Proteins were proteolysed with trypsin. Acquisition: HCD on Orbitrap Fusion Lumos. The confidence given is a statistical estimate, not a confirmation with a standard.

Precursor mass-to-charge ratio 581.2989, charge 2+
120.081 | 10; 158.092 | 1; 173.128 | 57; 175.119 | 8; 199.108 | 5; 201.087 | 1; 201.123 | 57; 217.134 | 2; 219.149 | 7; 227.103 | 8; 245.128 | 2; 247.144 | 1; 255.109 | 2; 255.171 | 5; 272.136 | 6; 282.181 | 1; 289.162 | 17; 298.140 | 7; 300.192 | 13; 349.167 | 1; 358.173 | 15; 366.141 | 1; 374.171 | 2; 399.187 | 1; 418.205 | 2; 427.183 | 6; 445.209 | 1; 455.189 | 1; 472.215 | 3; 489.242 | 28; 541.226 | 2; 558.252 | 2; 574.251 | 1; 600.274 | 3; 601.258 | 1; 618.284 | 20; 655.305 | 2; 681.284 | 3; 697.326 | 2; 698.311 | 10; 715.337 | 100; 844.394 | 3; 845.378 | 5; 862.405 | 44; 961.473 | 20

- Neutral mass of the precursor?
  In daltons, 1160.583, from (m/z − 1.00728) × 2.

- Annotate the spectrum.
  175.119  y1
289.162  y2
418.205  y3
489.242  y4
618.284  y5
715.337  y6
358.173  y6++
862.405  y7
961.473  y8
201.123  b2
300.192  b3
158.092  y1-NH3
272.136  y2-NH3
472.215  y4-NH3
600.274  y5-H2O
601.258  y5-NH3
697.326  y6-H2O
698.311  y6-NH3
349.167  y6-H2O++
844.394  y7-H2O
845.378  y7-NH3
282.181  b3-H2O
173.128  a2
199.108  internal PE-CO
201.087  internal EA
217.134  internal FP-CO
219.149  internal VF-CO
227.103  internal PE
245.128  internal FP
247.144  internal VF
298.140  internal PEA
374.171  internal FPE
427.183  internal PEAE
445.209  internal FPEA
541.226  internal PEAEN
120.081  imm(F)

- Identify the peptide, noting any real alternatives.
  SLVFPEAENR (confident)

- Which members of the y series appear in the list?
  y1, y2, y3, y4, y5, y6, y7 and y8.

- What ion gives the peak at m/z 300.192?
  At m/z 300.192 the ion is b3, which denotes the first 3 residues (SLV), charge 1+.